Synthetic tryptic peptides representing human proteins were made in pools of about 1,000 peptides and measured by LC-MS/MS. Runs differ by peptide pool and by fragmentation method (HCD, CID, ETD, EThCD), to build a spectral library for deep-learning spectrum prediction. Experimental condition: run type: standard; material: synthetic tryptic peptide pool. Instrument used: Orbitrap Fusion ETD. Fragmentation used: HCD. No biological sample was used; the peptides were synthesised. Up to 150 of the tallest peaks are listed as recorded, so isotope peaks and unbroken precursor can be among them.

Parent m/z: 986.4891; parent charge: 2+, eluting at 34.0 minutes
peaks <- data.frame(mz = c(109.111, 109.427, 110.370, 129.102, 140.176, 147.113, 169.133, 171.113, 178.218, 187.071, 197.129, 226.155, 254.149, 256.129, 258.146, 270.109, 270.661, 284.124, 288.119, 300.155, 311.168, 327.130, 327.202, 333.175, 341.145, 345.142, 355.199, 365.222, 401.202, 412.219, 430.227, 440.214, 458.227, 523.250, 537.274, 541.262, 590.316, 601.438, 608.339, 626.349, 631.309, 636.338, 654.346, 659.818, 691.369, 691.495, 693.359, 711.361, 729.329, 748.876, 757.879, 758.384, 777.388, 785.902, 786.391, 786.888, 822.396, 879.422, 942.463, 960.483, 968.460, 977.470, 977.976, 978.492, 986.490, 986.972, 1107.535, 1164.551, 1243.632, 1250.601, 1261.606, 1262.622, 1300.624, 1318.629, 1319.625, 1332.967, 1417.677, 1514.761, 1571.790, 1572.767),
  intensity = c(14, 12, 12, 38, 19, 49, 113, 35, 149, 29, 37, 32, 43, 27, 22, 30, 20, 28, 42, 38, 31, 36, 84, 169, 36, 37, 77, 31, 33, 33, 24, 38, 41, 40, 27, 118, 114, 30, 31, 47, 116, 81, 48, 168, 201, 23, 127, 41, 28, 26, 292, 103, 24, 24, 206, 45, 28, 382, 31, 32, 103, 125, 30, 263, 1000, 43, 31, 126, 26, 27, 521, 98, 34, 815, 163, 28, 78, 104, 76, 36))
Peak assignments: 147.11 y1, 333.18 y3, 590.32 y6, 691.37 y7, 822.40 y8, 879.42 y9, 978.49 y10, 1107.54 y11, 1164.55 y12, 1261.61 y13, 631.31 y13++, 1318.63 y14, 659.82 y14++, 187.07 b2, 288.12 b3, 345.14 b4, 541.26 b6, 654.35 b7, 711.36 b8, 129.10 y1-H2O, 258.15 y2-H2O, 960.48 y10-H2O, 1300.62 y14-H2O, 270.11 b3-H2O, 327.13 b4-H2O, 523.25 b6-H2O, 636.34 b7-H2O, 693.36 b8-H2O, 626.35 a7, 977.47 parent-H2O++, 986.49 parent++, 169.13 PV-CO internal, 171.11 LG internal, 197.13 PV internal, 254.15 GPV internal, 256.13 TGP internal, 284.12 PGE internal, 300.16 IGE internal, 341.15 GPGE internal, 355.20 TGPV internal, 440.21 PGEVG internal, 977.98 parent-H2O++ iso1, 1262.62 y13 iso1, 1319.63 y14 iso1
Candidate sequences: {"GETGPVLGPGEVGMTGSIGEK": "favoured"}
Measured neutral mass: 1970.964 Da